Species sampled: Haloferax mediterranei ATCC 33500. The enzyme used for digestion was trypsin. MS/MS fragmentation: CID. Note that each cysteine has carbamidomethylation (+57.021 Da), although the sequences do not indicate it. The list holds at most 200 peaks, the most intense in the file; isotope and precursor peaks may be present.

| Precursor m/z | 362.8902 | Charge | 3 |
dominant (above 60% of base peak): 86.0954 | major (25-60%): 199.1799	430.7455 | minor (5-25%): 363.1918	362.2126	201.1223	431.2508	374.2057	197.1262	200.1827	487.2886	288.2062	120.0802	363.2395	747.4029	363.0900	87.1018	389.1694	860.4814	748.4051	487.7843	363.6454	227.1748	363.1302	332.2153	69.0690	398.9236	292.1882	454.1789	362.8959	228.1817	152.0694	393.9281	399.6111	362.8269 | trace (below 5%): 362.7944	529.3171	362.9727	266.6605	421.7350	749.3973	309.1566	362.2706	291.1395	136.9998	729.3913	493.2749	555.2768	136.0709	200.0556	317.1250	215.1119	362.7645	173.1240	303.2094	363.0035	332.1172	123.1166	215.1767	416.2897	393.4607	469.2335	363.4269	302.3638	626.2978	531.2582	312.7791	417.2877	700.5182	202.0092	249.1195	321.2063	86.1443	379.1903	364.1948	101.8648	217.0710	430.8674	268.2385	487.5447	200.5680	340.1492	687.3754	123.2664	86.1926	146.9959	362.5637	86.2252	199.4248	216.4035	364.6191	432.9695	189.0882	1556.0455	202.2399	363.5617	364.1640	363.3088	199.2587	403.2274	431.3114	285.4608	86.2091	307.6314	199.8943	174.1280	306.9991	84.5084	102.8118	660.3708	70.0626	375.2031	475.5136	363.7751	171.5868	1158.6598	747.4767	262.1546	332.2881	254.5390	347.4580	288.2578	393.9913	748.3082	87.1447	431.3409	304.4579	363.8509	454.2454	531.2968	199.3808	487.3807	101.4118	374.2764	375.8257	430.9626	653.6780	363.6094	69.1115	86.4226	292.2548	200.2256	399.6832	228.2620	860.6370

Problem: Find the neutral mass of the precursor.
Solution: The neutral mass is 1085.649 Da, from (m/z − 1.00728) × 3.

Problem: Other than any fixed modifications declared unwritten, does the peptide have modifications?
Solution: Modifications to report: none.

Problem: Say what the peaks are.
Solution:
- 303.2094: y2
- 416.2897: y3
- 660.3708: y5
- 747.4029: y6
- 374.2057: y6++
- 860.4814: y7
- 430.7455: y7++
- 487.2886: y8++
- 227.1748: b2
- 729.3913: y6-H2O
- 421.7350: y7-H2O++
- 199.1799: a2
- 201.1223: internal IS
- 86.0954: imm L/I
- 431.2508: y7++ 13C
- 748.4051: y6 13C

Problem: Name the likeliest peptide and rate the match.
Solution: LLISEDLRK, 95%

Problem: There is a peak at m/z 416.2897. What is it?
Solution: mz=416.2897; ion=y3; description=the last 3 residues (LRK), charge 1+